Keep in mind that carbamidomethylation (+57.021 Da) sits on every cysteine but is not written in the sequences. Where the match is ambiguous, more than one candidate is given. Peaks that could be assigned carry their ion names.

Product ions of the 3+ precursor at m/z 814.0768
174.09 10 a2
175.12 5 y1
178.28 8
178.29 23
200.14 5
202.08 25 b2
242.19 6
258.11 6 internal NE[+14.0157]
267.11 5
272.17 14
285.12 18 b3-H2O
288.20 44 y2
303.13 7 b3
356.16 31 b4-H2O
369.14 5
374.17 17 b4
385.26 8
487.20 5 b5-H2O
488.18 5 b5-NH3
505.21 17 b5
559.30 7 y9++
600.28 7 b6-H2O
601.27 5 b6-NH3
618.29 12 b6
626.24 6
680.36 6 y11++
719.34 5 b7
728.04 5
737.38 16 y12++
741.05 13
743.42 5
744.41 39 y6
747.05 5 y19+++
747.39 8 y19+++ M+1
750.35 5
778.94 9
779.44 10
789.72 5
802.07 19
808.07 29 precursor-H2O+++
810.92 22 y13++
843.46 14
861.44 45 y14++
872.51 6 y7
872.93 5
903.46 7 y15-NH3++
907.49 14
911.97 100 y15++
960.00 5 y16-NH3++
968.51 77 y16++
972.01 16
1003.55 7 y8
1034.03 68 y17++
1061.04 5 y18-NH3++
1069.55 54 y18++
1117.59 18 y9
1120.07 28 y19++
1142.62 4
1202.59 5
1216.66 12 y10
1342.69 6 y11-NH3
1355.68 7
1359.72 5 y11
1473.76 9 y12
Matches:
#1 NSTAMLTTFNE[+14.0157]VNMKPIMDLR [0.90]
Molecular formula: C104H174N28O33S3 | Calculated mass: 2439.1960 Da | Error: +5.1 ppm | Backbone bonds with an ion: 16 of 20 | Residues whose order the peaks leave open: N1-S2, P16-D19

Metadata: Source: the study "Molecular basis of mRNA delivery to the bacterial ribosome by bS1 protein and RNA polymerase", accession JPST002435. The sample originates from Escherichia coli. Recorded for this sample: fraction: peptide SEC fraction 8. Proteins were subjected to digestion with trypsin. Data were collected with HCD fragmentation on Orbitrap Fusion Lumos.